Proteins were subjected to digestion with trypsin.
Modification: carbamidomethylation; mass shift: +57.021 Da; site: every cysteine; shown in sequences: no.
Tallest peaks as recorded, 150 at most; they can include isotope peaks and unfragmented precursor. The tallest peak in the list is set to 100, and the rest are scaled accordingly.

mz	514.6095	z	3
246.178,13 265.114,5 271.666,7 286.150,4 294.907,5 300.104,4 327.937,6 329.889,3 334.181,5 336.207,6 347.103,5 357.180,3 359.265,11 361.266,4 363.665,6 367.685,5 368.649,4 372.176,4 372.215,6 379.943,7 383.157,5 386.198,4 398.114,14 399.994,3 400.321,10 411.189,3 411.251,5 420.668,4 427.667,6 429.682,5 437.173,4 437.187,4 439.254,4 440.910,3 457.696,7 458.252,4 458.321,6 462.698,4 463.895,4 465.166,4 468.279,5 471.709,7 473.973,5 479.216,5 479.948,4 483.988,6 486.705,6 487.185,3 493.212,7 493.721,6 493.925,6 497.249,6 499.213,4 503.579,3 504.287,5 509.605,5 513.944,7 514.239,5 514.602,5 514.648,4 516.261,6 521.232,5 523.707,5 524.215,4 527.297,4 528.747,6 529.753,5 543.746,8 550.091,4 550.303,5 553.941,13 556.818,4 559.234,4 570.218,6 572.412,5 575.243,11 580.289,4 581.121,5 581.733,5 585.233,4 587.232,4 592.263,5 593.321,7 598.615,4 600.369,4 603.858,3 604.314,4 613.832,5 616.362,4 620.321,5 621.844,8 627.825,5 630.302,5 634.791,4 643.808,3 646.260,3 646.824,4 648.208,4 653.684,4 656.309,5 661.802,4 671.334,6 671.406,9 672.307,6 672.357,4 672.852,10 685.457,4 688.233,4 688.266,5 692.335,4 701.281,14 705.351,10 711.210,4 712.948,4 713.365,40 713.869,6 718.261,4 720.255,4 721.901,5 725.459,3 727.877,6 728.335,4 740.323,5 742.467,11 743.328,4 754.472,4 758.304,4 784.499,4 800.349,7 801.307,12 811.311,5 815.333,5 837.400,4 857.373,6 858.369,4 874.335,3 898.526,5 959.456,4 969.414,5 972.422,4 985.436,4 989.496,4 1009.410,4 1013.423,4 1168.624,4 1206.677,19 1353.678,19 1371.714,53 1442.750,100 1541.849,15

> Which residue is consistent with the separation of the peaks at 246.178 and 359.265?
Peak-to-peak difference 113.087; matches leucine or isoleucine (L/I), residue mass 113.084.

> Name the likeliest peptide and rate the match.
- VAERDNDGNLVLVK [99%]

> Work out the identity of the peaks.
246.178 (y2) | 359.265 (y3) | 685.457 (y6) | 742.467 (y7) | 621.844 (y11²⁺) | 1371.714 (y12) | 1442.750 (y13) | 286.150 (b5²⁺) | 800.349 (b7) | 857.373 (b8) | 725.459 (y7-NH3) | 713.365 (y13-NH3²⁺) | 713.869 (y13-NH3²⁺ isotope) | 858.369 (b8 isotope)